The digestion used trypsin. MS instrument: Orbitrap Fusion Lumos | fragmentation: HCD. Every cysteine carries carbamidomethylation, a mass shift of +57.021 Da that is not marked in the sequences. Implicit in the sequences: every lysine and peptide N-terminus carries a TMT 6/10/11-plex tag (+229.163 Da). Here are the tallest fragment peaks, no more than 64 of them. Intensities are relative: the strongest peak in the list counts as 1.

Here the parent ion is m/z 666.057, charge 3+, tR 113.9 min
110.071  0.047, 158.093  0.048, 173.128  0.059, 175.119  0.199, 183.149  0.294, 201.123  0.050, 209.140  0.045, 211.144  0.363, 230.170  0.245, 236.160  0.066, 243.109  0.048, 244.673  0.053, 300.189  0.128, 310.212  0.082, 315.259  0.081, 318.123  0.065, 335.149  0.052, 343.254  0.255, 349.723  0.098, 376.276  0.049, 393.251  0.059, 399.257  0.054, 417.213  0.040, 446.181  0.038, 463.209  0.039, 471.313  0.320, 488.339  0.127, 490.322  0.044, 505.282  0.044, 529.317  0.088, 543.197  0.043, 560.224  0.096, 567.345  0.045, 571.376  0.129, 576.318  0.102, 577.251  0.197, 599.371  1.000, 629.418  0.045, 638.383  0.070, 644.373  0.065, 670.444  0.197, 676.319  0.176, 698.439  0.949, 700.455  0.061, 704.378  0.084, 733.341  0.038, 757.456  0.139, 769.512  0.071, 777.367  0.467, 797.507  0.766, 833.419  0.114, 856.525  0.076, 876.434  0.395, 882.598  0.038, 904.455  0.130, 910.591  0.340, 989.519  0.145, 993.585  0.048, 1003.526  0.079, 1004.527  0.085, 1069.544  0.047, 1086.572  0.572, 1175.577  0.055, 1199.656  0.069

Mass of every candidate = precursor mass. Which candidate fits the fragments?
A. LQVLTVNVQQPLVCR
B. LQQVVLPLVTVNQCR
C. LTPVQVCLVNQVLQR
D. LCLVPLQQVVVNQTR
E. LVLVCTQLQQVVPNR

B

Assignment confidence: 99%
Ion assignments:
158.093 → y1-NH3
173.128 → internal VT-CO
175.119 → y1
183.149 → internal LP-CO
201.123 → internal VT
211.144 → internal LP
230.170 → intact tag
243.109 → internal NQ
300.189 → internal VTV
310.212 → internal VLP
315.259 → a1
318.123 → y2-NH3
335.149 → y2
343.254 → b1
446.181 → y3-NH3
463.209 → y3
471.313 → b2
560.224 → y4-NH3
571.376 → a3
577.251 → y4
599.371 → b3
670.444 → a4
676.319 → y5
698.439 → b4
769.512 → a5
777.367 → y6
797.507 → b5
876.434 → y7
882.598 → a6
910.591 → b6
989.519 → y8
1069.544 → y9-NH3
1086.572 → y9
1199.656 → y10